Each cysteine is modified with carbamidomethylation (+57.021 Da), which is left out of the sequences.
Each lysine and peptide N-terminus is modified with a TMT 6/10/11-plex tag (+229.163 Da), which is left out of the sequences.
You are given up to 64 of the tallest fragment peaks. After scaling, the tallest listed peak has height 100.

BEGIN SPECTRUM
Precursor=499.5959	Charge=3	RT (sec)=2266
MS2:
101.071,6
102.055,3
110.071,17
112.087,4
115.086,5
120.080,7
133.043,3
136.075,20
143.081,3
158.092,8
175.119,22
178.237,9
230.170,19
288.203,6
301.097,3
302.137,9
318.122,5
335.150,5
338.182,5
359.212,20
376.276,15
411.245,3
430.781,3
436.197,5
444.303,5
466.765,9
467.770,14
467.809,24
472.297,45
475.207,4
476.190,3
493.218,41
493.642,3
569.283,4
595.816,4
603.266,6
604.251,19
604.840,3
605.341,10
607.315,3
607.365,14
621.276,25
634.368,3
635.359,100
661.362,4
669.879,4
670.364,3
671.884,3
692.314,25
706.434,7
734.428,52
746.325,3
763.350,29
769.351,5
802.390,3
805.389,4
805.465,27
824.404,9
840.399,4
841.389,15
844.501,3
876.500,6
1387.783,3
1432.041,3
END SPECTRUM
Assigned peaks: 175.119 is y1, 335.150 is y2, 436.197 is y3, 493.218 is y4, 621.276 is y5, 692.314 is y6, 763.350 is y7, 359.212 is b1, 472.297 is b2, 635.359 is b3, 734.428 is b4, 805.465 is b5, 876.500 is b6, 158.092 is y1-NH3, 318.122 is y2-NH3, 475.207 is y4-H2O, 476.190 is y4-NH3, 603.266 is y5-H2O, 604.251 is y5-NH3, 302.137 is y5-H2O^2, 746.325 is y7-NH3, 444.303 is a2, 607.365 is a3, 706.434 is a4, 115.086 is internal AA-CO, 143.081 is internal AA, 101.071 is Imm-Q, 102.055 is Imm-E, 112.087 is Imm-R-NH3, 133.043 is Imm-C(cam), 136.075 is Imm-Y, 230.170 is tag ion
Proposed sequence: ELYVAAQGTCR (confidence 0.99)
Mods: only the fixed ones; Formula: C61[13C]4H106N17[15N]O20S; Theoretical neutral mass: 1495.7656 Da; Precursor error: +0.2 ppm; Matched intensity: 73%; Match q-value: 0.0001; Source protein: Agrin (AGRN, A0ABI7YBZ4); Position in protein: 636-646

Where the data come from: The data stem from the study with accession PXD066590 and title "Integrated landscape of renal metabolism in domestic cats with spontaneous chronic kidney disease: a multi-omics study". Sample: Felis catus. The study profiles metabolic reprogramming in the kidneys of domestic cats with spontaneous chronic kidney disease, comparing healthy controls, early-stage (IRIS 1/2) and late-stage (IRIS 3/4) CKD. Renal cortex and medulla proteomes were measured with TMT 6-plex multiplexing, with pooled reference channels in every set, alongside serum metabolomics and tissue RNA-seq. Sample details: material: kidney medulla. Cleaved with trypsin. Mass spectrometer used: Orbitrap Fusion Lumos.